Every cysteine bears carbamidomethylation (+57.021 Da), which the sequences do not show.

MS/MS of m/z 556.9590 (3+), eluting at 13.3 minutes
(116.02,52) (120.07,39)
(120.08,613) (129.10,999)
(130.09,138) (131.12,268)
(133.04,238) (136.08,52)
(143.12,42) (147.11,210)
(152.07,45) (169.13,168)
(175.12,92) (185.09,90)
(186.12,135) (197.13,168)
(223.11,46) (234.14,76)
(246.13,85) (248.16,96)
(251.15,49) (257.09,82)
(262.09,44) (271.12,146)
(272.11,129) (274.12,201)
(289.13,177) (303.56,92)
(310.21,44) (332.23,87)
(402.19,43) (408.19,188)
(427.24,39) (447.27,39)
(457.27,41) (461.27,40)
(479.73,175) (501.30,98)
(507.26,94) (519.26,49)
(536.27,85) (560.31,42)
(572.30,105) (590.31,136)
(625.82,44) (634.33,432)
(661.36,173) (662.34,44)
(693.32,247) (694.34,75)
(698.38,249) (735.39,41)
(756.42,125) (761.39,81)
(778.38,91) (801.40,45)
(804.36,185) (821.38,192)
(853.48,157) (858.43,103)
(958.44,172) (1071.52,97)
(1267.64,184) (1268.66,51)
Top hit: ICKPVLHQGEVCTK
Chance of being right: 99%
Mods: only the fixed ones
Molecular formula: C71H121N21O21S2
Precursor error: +3.9 ppm
Backbone bonds with an ion: 11 of 13
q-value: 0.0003
Organism: Homo sapiens
Measured neutral mass: 1667.855 Da
Residues whose order the peaks leave open: P4-V5, G9-E10
Fragment matches: 147.11 y1, 248.16 y2, 408.19 y3, 507.26 y4, 693.32 y6, 821.38 y7, 958.44 y8, 479.73 y8(2+), 1071.52 y9, 536.27 y9(2+), 1267.64 y11, 634.33 y11(2+), 698.38 y12(2+), 778.38 y13(2+), 519.26 y13(3+), 274.12 b2, 129.10 y1-H2O, 130.09 y1-NH3, 804.36 y7-NH3, 402.19 y7-H2O(2+), 625.82 y11-NH3(2+), 246.13 a2, 310.21 PVL internal, 447.27 PVLH internal, 133.04 imm. C(cam)

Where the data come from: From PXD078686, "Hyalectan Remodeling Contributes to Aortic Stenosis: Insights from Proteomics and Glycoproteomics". Source organism: Homo sapiens. Sample conditions: material: aortic valve leaflet; extract: 4 M guanidine hydrochloride extract (core matrisome), deglycosylated. The digest was prepared with trypsin. The fragmentation method was HCD, and the measurements were made on Q Exactive HF.